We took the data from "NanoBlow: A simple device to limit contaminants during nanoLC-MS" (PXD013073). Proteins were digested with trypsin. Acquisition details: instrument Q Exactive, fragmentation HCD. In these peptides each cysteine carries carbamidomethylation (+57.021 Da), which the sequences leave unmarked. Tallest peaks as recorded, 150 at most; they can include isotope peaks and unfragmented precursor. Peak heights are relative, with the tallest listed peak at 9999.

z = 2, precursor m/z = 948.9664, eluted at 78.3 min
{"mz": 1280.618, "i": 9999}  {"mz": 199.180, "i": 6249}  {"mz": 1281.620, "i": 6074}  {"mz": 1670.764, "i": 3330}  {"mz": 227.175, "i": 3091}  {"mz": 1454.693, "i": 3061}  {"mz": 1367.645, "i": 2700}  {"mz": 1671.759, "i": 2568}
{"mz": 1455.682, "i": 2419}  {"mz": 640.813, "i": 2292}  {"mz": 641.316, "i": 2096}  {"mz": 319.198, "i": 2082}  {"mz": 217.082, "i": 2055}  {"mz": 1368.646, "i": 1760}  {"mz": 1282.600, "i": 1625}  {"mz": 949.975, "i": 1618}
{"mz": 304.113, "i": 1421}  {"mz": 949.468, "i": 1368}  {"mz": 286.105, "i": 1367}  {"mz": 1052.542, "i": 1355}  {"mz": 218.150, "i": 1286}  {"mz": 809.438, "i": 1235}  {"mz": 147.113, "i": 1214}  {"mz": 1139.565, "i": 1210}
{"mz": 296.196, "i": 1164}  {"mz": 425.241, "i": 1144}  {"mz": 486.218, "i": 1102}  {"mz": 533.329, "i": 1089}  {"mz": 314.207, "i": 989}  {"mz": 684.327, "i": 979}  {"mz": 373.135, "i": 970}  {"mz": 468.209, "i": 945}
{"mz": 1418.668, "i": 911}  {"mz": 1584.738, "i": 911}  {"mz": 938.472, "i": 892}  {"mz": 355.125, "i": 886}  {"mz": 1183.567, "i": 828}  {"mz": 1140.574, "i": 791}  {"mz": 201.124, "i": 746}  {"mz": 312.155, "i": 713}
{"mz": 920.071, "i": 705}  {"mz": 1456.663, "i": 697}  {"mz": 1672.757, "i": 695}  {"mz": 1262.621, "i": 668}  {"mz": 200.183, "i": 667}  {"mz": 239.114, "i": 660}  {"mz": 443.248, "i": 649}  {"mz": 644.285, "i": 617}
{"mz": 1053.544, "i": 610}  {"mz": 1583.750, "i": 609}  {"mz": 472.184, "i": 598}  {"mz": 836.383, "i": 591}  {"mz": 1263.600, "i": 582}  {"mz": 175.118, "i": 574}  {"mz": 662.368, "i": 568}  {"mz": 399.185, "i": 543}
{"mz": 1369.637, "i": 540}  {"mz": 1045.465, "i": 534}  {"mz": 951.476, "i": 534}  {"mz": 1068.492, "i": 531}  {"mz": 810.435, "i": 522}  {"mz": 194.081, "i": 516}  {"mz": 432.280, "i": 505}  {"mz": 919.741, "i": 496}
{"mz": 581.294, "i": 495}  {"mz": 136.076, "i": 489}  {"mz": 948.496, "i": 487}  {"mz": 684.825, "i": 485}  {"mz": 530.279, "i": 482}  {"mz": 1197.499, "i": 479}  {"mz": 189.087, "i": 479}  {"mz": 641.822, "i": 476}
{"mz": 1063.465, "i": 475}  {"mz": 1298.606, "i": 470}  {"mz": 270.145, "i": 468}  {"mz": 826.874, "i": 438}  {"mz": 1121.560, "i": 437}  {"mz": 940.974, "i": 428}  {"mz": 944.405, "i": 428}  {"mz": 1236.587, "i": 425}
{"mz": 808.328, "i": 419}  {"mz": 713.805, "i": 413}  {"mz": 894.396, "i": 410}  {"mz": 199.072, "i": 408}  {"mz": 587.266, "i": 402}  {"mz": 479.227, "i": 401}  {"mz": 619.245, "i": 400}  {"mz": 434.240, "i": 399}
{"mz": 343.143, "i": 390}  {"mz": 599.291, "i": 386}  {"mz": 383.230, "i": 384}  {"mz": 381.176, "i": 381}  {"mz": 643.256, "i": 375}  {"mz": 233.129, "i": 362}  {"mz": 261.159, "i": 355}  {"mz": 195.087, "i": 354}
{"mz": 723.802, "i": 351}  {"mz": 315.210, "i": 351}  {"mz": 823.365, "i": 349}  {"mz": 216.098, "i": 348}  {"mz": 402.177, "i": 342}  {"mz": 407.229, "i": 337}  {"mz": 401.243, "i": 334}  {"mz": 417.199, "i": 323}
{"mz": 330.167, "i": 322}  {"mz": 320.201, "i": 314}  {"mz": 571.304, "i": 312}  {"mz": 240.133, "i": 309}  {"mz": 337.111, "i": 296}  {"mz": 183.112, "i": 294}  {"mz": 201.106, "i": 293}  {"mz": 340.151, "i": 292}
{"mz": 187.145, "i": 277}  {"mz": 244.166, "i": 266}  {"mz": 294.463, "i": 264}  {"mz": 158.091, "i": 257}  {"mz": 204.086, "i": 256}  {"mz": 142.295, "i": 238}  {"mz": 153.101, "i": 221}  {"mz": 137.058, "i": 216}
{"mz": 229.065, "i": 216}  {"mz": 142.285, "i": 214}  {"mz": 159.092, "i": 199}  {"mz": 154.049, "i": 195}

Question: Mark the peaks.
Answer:
147.113 y1
218.150 y2
319.198 y3
432.280 y4
533.329 y5
662.368 y6
809.438 y7
938.472 y8
1052.542 y9
1183.567 y10
1280.618 y11
640.813 y11^2
1367.645 y12
684.327 y12^2
1454.693 y13
1583.750 y14
1670.764 y15
227.175 b2
314.207 b3
443.248 b4
530.279 b5
201.124 y2-NH3
1262.621 y11-H2O
1263.600 y11-NH3
826.874 y15-H2O^2
296.196 b3-H2O
425.241 b4-H2O
599.291 b6-H2O
199.180 a2
189.087 SE-CO internal
199.072 SE-H2O internal
217.082 SE internal
286.105 SES-H2O internal
304.113 SES internal
312.155 ISE-H2O internal
330.167 ISE internal
343.143 PMN internal
417.199 ISES internal
472.184 PMNE internal
200.183 a2 isotope
315.210 b3 isotope
320.201 y3 isotope
641.316 y11^2 isotope
641.822 y11^2 2nd isotope
684.825 y12^2 isotope
810.435 y7 isotope
1053.544 y9 isotope
1281.620 y11 isotope
1368.646 y12 isotope
1671.759 y15 isotope
1672.757 y15 2nd isotope

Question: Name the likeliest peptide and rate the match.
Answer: LISESSPMNEFETLTAK - 99%

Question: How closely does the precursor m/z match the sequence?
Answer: theoretical_mz=948.9666; error=-0.2 ppm.

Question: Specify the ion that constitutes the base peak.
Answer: Peak at m/z 1280.618, assigned y11: the last 11 residues (PMNEFETLTAK), charge 1+.

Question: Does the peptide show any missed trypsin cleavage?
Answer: Zero.